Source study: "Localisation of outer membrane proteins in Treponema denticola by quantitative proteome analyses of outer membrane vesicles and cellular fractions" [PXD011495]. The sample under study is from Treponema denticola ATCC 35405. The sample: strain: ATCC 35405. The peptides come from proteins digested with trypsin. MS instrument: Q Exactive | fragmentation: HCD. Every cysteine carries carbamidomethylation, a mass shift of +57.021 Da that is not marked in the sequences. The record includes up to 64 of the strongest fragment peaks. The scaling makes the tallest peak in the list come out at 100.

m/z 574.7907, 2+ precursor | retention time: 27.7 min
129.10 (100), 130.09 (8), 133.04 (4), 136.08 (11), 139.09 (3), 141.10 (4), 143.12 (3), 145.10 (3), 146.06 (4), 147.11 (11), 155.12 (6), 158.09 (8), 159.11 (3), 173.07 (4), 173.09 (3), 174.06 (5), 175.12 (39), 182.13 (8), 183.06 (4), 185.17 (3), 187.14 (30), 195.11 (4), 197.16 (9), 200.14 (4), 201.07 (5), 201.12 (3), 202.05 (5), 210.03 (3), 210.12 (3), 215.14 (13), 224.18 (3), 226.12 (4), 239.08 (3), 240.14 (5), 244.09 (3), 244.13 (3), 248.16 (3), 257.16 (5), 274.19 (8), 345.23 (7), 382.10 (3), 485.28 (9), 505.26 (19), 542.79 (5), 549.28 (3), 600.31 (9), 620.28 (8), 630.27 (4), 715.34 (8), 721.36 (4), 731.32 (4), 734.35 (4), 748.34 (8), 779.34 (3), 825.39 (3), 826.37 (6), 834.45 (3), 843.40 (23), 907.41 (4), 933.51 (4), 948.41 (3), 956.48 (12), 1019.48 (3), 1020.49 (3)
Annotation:
175.12 → y1
956.48 → b8-H2O
485.28 → b4
600.31 → b5
158.09 → y1-NH3
715.34 → y6-CH4SO
542.79 → parent-CH4SO++
907.41 → y7
224.18 → b2-H2O
549.28 → y4
779.34 → y6
1020.49 → y8
Leading candidate: KIQDDLNM[+15.9949]R [90%]
PTMs: oxidation on M8 | Formula: C46H81N15O17S | Precursor error: +1.1 ppm | Explained intensity: 21% | Bond coverage: 6 of 8 | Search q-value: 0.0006 | From protein: Lon protease (lon, Q73PX5) | Residues: 218-226